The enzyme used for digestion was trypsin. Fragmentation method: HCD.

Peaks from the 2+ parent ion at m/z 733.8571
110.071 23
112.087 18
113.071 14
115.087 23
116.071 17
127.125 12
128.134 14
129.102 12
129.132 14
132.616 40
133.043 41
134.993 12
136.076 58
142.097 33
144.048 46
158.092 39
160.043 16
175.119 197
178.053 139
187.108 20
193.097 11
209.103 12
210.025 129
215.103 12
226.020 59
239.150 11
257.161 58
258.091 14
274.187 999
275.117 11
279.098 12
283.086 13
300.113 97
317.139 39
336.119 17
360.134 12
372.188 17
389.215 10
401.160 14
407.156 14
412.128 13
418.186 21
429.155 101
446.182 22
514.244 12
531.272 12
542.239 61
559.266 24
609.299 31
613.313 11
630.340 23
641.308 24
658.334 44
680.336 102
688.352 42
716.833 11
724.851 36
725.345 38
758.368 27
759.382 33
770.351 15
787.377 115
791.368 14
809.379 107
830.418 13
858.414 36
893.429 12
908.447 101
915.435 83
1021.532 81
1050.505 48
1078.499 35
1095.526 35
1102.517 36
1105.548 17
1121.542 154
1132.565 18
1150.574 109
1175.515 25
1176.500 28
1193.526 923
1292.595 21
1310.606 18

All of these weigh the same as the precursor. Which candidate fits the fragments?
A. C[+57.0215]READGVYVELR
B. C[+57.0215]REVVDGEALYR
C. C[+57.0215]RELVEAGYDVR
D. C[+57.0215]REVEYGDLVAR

C[+57.0215]RELVEAGYDVR, option C. b and y ion matches: 6 for A, 6 for B, 19 for C and 6 for D.

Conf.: 0.99
Assignments:
y(1): 175.119
y(2): 274.187
y(3): 389.215
y(5): 609.299
y(6): 680.336
y(7): 809.379
y(8): 908.447
y(9): 1021.532
y(10): 1150.574
b(2): 317.139
b(3): 446.182
b(4): 559.266
b(5): 658.334
b(6): 787.377
b(7): 858.414
b(8): 915.435
b(9): 1078.499
b(10): 1193.526
b(11): 1292.595
y(1)-NH3: 158.092
y(2)-NH3: 257.161
y(3)-NH3: 372.188
y(7)-H2O: 791.368
y(10)-H2O: 1132.565
b(2)-NH3: 300.113
b(3)-NH3: 429.155
b(4)-NH3: 542.239
b(5)-NH3: 641.308
b(6)-NH3: 770.351
b(10)-H2O: 1175.515
b(10)-NH3: 1176.500
a(1): 133.043
a(3): 418.186
a(4): 531.272
a(5): 630.340
a(6): 759.382
a(7): 830.418
a(9): 1050.505
parent-H2O^2: 724.851
parent-NH3^2: 725.345
DV-CO internal: 187.108
DV internal: 215.103
YD internal: 279.098
GYD internal: 336.119
AGYD internal: 407.156
imm. R-NH3: 112.087
imm. Y: 136.076